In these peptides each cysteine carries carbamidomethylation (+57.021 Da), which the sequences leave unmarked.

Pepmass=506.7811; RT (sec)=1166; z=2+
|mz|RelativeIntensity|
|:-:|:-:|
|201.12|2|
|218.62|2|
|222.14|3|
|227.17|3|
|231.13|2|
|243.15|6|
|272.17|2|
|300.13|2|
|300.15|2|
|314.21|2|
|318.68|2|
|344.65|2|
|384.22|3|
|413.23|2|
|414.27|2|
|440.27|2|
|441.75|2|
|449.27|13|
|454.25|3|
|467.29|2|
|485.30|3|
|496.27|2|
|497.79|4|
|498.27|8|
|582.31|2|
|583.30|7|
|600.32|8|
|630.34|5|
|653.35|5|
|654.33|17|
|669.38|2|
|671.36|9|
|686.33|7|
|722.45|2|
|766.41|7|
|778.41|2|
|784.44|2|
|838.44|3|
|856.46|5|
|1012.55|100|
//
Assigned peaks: 1012.55 [prec], 654.33 [y6-NH3], 449.27 [y8²⁺], 671.36 [y6], 498.27 [prec-NH3²⁺], 600.32 [y5], 583.30 [y5-NH3], 243.15 [y4²⁺], 653.35 [y6-H2O], 838.44 [b8], 485.30 [y4], 300.15 [int LAD], 272.17 [y2], 784.44 [y7], 582.31 [y5-H2O], 314.21 [a3]
Possible identities:
- DLLADGRPR, probability 99%
Chemical formula: C42H73N15O14 | Calculated monoisotopic mass: 1011.5461 Da | Matched intensity: 74% | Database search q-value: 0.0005 | Source protein: S-adenosylmethionine-dependent methyltransferase (CCNA_03449, A0A0H3CDB0) | Residues: 352-360 | Species: Caulobacter vibrioides

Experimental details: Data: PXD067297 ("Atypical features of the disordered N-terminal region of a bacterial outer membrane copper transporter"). Organism: Caulobacter vibrioides NA1000. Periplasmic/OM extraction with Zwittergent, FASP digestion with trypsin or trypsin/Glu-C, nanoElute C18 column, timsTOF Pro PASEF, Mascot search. Recorded for this sample: strain: NA1000; medium: PYE. Digestion: trypsin. Measured on timsTOF Pro.